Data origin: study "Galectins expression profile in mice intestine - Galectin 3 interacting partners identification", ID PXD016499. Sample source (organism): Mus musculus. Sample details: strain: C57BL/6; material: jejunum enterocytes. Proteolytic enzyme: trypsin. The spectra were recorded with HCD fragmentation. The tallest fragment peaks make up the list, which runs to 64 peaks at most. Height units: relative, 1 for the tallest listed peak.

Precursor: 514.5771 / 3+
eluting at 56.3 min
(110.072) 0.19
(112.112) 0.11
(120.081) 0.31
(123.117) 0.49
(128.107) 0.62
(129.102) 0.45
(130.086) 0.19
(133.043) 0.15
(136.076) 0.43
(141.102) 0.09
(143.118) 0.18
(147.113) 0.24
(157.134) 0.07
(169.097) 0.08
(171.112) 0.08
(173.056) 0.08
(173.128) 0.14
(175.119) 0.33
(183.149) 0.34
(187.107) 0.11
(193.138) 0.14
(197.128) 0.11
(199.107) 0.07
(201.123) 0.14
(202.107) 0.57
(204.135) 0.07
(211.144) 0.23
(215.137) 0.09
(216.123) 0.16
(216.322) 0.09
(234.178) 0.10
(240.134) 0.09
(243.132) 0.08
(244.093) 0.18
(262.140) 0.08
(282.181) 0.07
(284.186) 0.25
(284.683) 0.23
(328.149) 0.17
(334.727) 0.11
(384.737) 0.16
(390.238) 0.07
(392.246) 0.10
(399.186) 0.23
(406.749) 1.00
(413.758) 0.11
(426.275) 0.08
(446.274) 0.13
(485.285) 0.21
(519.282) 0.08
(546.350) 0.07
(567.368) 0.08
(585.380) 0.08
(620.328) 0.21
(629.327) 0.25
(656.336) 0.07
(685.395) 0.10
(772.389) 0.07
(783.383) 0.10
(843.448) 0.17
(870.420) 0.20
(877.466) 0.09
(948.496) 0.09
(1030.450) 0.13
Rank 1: [Acetyl]-LDGALC[Carbamidomethyl]SYTEKDK
How sure: 90%
Modifications: acetylation on the N-terminus and carbamidomethylation on C6
Elemental formula: C65H104N16O25S
Cleavages seen: 10 of 12
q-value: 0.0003
From protein: Uridine phosphorylase 1 (Upp1, P52624)
Position in protein: 221-233
Order not fixed by the main ion series: L1-G3
Peak identities:
y1	147.11
y2	262.14
y3	390.24
y4	519.28
y5	620.33
y6	783.38
y7	870.42
y8	1030.45
b3	328.15
b4	399.19
y1-H2O	129.10
y1-NH3	130.09
y3-NH3++	187.11
a1	128.11
a2	243.13
internal DGA	244.09
imm. C(cam)	133.04
imm. Y	136.08